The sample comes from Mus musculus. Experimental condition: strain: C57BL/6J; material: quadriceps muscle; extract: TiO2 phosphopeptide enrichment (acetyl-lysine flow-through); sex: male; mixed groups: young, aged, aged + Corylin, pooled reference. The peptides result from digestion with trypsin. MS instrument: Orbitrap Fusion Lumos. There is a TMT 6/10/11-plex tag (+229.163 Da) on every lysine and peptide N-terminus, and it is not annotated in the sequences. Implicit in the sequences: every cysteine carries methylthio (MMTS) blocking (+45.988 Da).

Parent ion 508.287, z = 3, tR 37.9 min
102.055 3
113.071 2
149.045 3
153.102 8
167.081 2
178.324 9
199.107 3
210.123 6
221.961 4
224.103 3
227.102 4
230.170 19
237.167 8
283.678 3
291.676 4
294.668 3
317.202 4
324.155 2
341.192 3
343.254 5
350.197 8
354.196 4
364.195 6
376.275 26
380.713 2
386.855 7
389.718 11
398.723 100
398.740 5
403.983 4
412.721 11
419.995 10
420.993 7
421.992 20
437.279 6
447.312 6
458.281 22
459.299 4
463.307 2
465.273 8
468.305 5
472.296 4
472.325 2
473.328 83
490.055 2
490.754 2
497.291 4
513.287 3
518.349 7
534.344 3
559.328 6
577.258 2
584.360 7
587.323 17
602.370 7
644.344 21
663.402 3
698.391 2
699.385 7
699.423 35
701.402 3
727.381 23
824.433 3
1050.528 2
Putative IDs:
  LDEGT(-h2o)PPEPK: strong
PTMs: dehydration on T5
Explained intensity: 49%
Backbone bonds with an ion: 9 of 9
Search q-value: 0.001
Organism: Mus musculus
Observed mass: 1521.839 Da
Order not shown by the fragments: none
Marked peaks: y1 at 376.28, y2 at 473.33, y2^2+ at 237.17, y3 at 602.37, y4 at 699.42, y5^2+ at 398.74, b1 at 343.25, b2 at 458.28, b3 at 587.32, b4 at 644.34, b5 at 727.38, b6 at 824.43, b8 at 1050.53, y3-H2O at 584.36, a3 at 559.33, a5 at 699.39, int PE-CO at 199.11, int PE at 227.10, int PPE at 324.16, imm(E) at 102.06, intact tag at 230.17